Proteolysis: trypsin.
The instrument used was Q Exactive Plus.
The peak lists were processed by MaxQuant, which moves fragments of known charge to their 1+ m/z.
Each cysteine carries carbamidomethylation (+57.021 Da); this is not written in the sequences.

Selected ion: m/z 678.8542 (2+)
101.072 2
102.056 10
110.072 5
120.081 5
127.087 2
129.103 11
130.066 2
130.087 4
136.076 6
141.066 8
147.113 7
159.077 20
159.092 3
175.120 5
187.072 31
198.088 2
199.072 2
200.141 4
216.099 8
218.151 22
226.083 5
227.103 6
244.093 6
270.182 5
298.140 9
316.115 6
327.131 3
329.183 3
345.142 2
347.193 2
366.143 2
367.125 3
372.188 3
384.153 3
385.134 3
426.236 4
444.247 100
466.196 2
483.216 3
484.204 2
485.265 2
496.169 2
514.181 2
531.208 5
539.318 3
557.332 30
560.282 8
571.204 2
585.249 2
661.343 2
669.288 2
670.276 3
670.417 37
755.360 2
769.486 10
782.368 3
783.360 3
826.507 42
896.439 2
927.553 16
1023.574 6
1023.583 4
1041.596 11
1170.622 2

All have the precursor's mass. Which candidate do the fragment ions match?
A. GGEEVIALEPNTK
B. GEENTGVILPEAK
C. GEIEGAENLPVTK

Choice B, GEENTGVILPEAK.

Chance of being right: 99%
Fragment assignments: imm(E) at 102.06; y1-H2O at 129.10; y1-NH3 at 130.09; y1 at 147.11; a2 at 159.08; b2 at 187.07; int(NT-H2O) at 198.09; y2-H2O at 200.14; int(NT) at 216.10; y2 at 218.15; int(EN-H2O) at 226.08; int(PE) at 227.10; int(EN) at 244.09; int(GVI) at 270.18; int(PEA) at 298.14; b3 at 316.12; int(ENT-H2O) at 327.13; y3-H2O at 329.18; int(ENT) at 345.14; y3 at 347.19; int(NTGV) at 372.19; y4-H2O at 426.24; y4 at 444.25; b5-NH3 at 514.18; b5 at 531.21; y5-H2O at 539.32; y5 at 557.33; b6-NH3 at 571.20; b7-H2O at 669.29; b7-NH3 at 670.28; y6 at 670.42; y7 at 769.49; b8-H2O at 782.37; b8-NH3 at 783.36; y8 at 826.51; b9-NH3 at 896.44; y9 at 927.55; y10-H2O at 1023.58; y10 at 1041.60